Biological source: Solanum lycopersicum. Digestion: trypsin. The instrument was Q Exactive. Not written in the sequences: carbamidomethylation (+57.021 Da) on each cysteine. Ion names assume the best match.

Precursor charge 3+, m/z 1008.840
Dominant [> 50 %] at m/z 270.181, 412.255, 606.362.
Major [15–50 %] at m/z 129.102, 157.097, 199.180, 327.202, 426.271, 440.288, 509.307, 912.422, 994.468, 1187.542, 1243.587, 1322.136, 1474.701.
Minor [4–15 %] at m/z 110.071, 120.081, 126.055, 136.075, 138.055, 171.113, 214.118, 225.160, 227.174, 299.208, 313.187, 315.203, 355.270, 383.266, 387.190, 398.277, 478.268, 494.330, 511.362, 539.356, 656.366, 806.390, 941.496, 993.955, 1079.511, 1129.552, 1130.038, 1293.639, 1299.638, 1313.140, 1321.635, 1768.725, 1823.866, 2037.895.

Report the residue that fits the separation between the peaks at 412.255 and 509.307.
Peak-to-peak difference 97.052; matches proline (P), residue mass 97.053.

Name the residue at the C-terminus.
Lysine, i.e. K.

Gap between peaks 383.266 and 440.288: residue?
The gap comes to 57.022. The residue that fits is glycine (G), residue mass 57.021.

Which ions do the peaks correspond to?
immonium H: 110.07
immonium F: 120.08
a2: 129.10
immonium Y: 136.08
b2: 157.10
int IG: 171.11
int II-CO: 199.18
int II: 227.17
b3: 270.18
y3: 315.20
a4: 355.27
b4: 383.27
int IDTG: 387.19
y4: 412.26
b5: 440.29
y5: 509.31
a6: 511.36
b6: 539.36
y6: 606.36
y15^2: 806.39
y17^2: 912.42
y9: 941.50
y18^2: 993.96
y21^2: 1129.55
y23^2: 1243.59
y25-NH3^2: 1313.14
y25^2: 1321.64
y14: 1474.70
y17: 1823.87

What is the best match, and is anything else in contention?
GVIIGVIDTGIYPDHPSFSDFGMPPPPAK
Reliability: almost certain

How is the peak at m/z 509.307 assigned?
The peak at m/z 509.307 is y5: the last 5 residues (PPPAK), charge 1+.

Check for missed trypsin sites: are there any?
Missed cleavages: none.

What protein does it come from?
Uncharacterized protein (A0A3Q7HTM2), residues 2334 to 2362.

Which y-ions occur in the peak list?
y3, y4, y5, y6, y9, y14, y15, y17, y18, y21, y23 and y25.